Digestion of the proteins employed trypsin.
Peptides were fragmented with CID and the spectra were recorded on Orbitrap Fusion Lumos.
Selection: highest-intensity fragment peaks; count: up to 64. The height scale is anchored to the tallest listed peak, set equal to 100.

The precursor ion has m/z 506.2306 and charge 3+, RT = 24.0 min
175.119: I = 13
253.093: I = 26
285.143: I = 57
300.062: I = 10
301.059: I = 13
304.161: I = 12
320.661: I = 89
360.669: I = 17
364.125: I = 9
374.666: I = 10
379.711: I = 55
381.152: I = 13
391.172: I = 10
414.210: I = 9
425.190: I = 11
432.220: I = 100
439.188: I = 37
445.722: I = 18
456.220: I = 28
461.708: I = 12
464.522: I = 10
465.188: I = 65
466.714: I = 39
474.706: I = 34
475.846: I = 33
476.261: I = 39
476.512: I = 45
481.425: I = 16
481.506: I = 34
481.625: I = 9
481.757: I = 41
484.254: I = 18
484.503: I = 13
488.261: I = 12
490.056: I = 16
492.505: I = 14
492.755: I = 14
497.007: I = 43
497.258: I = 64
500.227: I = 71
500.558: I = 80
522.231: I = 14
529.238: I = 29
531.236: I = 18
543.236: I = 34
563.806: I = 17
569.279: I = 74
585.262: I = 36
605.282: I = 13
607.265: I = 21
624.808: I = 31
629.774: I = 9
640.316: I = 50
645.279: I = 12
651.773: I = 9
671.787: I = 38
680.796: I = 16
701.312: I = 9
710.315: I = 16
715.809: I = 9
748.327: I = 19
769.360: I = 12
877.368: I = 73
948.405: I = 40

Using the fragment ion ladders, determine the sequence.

Precursor: m/z 506.2306; charge: 3+; neutral mass: 1515.670 Da.

Series: y; read from: C-terminus; start: water plus a proton (19.018):
y1 175.119: +156.101 = R
y2 304.161: +129.042 = E
y3 432.220: +128.059 = Q
y4 569.279: +137.059 = H
y5 640.316: +71.037 = A
y6 769.360: +129.044 = E
From the last y ion up to MH+: 747.32 = an unresolved gap

b ladder from the N-terminus, baseline proton = 1.007:
b 456.220: +455.213 = an unresolved gap
b 585.262: +129.042 = E
b 748.327: +163.065 = Y
b 877.368: +129.041 = E
b 948.405: +71.037 = A

These steps get as far as [455.213]EYEAHQER, leaving the gaps open.

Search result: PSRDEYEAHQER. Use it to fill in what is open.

Gap 455.213 -> PSRD (455.213)
Its calculated mass is 1515.670 Da, and the precursor gives 1515.670.

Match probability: 99%
Matched peaks: 175.119 (y_1), 304.161 (y_2), 432.220 (y_3), 569.279 (y_4), 285.143 (y_4++), 640.316 (y_5), 320.661 (y_5++), 769.360 (y_6), 466.714 (y_7++), 531.236 (y_8++), 710.315 (y_11++), 456.220 (b_4), 585.262 (b_5), 748.327 (b_6), 374.666 (b_6++), 877.368 (b_7), 439.188 (b_7++), 948.405 (b_8), 474.706 (b_8++), 543.236 (b_9++), 607.265 (b_10++), 671.787 (b_11++), 414.210 (y_3-H2O), 522.231 (y_8-H2O++), 701.312 (y_11-H2O++), 500.227 (precursor-H2O+++), 500.558 (precursor-NH3+++)